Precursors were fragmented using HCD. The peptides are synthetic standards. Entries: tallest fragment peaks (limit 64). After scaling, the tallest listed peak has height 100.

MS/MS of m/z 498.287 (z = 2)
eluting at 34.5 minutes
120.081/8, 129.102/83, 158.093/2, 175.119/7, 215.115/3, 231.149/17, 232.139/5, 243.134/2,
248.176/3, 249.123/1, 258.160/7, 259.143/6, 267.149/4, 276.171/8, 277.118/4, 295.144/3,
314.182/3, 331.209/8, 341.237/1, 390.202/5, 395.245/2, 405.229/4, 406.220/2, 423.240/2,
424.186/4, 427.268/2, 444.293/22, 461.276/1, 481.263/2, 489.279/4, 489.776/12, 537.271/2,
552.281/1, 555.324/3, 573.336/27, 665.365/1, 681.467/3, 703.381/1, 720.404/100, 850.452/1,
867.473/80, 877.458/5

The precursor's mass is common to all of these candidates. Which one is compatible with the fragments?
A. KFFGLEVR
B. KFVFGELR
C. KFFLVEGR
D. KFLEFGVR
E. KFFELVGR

Chosen: E (KFFELVGR). Matching b and y ions: 6 for A, 4 for B, 7 for C, 6 for D and 11 for E.

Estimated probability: 99%
Peak assignments:
imm(F)	120.081
y1-NH3	158.093
y1	175.119
y2-NH3	215.115
y2	232.139
internal EL	243.134
a2	248.176
internal FE-CO	249.123
b2-H2O	258.160
b2-NH3	259.143
internal FF-CO	267.149
b2	276.171
internal FE	277.118
internal FF	295.144
y3-NH3	314.182
y3	331.209
internal FEL	390.202
a3	395.245
b3-H2O	405.229
b3	423.240
internal FFE	424.186
y4-NH3	427.268
y4	444.293
p-H2O++	489.279
p-NH3++	489.776
internal FFEL	537.271
b4	552.281
y5-H2O	555.324
y5	573.336
b5	665.365
y6-NH3	703.381
y6	720.404
y7-NH3	850.452
y7	867.473